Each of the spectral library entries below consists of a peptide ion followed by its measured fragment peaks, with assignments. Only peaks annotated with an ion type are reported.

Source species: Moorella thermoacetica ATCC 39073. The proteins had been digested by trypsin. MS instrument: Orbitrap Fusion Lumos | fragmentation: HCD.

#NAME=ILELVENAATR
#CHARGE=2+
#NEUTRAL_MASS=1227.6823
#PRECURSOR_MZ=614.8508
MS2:
(175.119, 219) [y1] (199.180, 569) [a2] (227.176, 373) [b2] (356.218, 317) [b3] (532.286, 187) [y5]
(661.328, 602) [y6] (760.397, 639) [y7] (873.478, 592) [y8] (1002.522, 999) [y9] (1115.603, 167) [y10]
$$$$
P(correct): 99%